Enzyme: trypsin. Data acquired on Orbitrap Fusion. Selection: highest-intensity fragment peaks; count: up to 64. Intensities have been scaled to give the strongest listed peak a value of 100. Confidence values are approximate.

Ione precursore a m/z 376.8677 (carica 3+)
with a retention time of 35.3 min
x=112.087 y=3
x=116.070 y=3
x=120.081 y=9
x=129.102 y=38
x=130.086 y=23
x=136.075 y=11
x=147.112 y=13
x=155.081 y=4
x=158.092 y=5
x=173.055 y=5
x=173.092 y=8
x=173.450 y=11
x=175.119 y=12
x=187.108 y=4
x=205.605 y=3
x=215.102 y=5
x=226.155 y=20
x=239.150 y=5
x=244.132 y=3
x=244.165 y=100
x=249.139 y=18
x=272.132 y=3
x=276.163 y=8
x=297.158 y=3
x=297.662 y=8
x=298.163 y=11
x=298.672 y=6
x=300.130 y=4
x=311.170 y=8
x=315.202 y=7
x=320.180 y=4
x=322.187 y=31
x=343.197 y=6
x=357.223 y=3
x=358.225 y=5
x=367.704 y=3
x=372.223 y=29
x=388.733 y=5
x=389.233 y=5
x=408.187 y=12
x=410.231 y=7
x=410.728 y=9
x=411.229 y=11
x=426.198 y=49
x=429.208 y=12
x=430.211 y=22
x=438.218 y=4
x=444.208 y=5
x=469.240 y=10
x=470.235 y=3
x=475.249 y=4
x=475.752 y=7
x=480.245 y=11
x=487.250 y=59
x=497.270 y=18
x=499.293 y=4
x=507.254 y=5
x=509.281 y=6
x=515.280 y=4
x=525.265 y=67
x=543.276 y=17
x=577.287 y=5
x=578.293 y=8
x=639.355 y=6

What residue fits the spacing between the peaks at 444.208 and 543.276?
The distance between the peaks is 99.068, which fits the residue mass of valine (V), 99.068.

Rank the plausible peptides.
EAKDVVDGAPK [high, 99%]

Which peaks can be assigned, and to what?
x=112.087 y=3 [?]
x=116.070 y=3 [?]
x=120.081 y=9 [?]
x=129.102 y=38 [y1-H2O]
x=130.086 y=23 [y1-NH3]
x=136.075 y=11 [?]
x=147.112 y=13 [y1]
x=155.081 y=4 [?]
x=158.092 y=5 [?]
x=173.055 y=5 [int. DG]
x=173.092 y=8 [a2]
x=173.450 y=11 [?]
x=175.119 y=12 [?]
x=187.108 y=4 [int. DV-CO]
x=205.605 y=3 [?]
x=215.102 y=5 [int. DV]
x=226.155 y=20 [y2-H2O]
x=239.150 y=5 [?]
x=244.132 y=3 [y5++]
x=244.165 y=100 [y2]
x=249.139 y=18 [?]
x=272.132 y=3 [?]
x=276.163 y=8 [?]
x=297.158 y=3 [?]
x=297.662 y=8 [?]
x=298.163 y=11 [?]
x=298.672 y=6 [?]
x=300.130 y=4 [?]
x=311.170 y=8 [b3-H2O]
x=315.202 y=7 [y3]
x=320.180 y=4 [?]
x=322.187 y=31 [?]
x=343.197 y=6 [y7++]
x=357.223 y=3 [?]
x=358.225 y=5 [?]
x=367.704 y=3 [?]
x=372.223 y=29 [y4]
x=388.733 y=5 [?]
x=389.233 y=5 [?]
x=408.187 y=12 [?]
x=410.231 y=7 [?]
x=410.728 y=9 [?]
x=411.229 y=11 [?]
x=426.198 y=49 [b4-H2O]
x=429.208 y=12 [?]
x=430.211 y=22 [?]
x=438.218 y=4 [?]
x=444.208 y=5 [b4]
x=469.240 y=10 [y5-H2O]
x=470.235 y=3 [?]
x=475.249 y=4 [?]
x=475.752 y=7 [?]
x=480.245 y=11 [?]
x=487.250 y=59 [y5]
x=497.270 y=18 [?]
x=499.293 y=4 [?]
x=507.254 y=5 [?]
x=509.281 y=6 [?]
x=515.280 y=4 [a5]
x=525.265 y=67 [b5-H2O]
x=543.276 y=17 [b5]
x=577.287 y=5 [?]
x=578.293 y=8 [?]
x=639.355 y=6 [?]

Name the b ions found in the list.
b4 and b5.

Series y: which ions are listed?
y1, y2, y3, y4, y5 and y7.

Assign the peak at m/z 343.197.
m/z 343.197 is y7++: the last 7 residues (VVDGAPK), charge 2+.